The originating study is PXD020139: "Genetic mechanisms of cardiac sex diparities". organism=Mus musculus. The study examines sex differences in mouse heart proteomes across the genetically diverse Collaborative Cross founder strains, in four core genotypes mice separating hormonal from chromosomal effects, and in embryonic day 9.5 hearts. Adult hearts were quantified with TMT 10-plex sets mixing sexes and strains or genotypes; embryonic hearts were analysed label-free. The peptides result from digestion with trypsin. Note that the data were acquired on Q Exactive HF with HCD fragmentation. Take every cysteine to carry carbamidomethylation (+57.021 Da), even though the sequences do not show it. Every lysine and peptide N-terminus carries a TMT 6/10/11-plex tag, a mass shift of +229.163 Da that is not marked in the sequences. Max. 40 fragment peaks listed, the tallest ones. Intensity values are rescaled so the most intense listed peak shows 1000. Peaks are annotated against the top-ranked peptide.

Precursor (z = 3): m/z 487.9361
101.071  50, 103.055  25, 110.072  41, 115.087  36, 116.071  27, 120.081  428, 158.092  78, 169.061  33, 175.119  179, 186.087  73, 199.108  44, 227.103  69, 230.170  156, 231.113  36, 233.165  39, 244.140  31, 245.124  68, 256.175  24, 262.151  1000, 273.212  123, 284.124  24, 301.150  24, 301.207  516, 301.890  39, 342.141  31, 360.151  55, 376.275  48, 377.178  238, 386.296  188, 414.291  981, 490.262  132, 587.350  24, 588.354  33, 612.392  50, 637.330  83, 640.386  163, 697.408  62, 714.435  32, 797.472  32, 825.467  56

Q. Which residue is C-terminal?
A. Arginine [R].

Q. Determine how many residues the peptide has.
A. It contains 11 residues.

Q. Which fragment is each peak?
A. 101.071 imm Q, 120.081 imm F, 158.092 y_1-NH3, 175.119 y_1, 186.087 internal GQ, 199.108 internal PE-CO, 227.103 internal PE, 230.170 cleaved tag, 244.140 y_2-H2O, 245.124 y_2-NH3, 262.151 y_2, 273.212 a_1, 284.124 internal PEG, 301.207 b_1, 360.151 y_3-NH3, 377.178 y_3, 386.296 a_2, 414.291 b_2, 490.262 y_4, 612.392 a_4, 637.330 y_5, 640.386 b_4, 697.408 b_5, 797.472 a_6, 825.467 b_6

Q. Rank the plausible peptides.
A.
- AIPEGQFIDSR: 0.99

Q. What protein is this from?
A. Myosin-6 (Myh6, Q02566), residues 731 to 741; number of other genes with the same peptide: 1.